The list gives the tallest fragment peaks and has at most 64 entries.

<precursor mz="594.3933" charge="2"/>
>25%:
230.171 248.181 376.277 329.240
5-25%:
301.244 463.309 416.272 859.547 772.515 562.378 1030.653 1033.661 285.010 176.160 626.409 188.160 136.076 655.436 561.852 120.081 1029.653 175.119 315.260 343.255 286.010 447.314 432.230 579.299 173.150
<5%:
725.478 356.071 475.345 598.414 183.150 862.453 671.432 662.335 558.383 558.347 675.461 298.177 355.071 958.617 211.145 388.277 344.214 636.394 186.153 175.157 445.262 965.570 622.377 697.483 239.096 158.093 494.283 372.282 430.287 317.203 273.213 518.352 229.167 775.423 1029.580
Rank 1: (tmt)-VSPIVSK(tmt) (0.99)
Molecular formula: C49[13C]8H100N10[15N]2O14 | Precursor mass error: +2.5 ppm | Cleavages seen: 6 of 6 | From protein: Kinesin-like protein KIF1A (Kif1a, P33173) | Organism: Mus musculus
Identified fragments:
- intact tag, 230.17
- int. SPI, 298.18
- a1, 301.24
- b1, 329.24
- y1, 376.28
- a2, 388.28
- b2, 416.27
- y2, 463.31
- y3, 562.38
- a4, 598.41
- b4, 626.41
- y4, 675.46
- a5, 697.48
- b5, 725.48
- y5, 772.52
- y6, 859.55

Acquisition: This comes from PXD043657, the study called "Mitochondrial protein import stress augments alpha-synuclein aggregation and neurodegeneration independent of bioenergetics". Organism of origin: Mus musculus. Sample conditions: material: spinal cord, Triton X-100 insoluble fraction; extract: 0.5% Triton X-100 insoluble fraction. The protein sample was treated with trypsin for digestion. Which instrument? Orbitrap Fusion Lumos.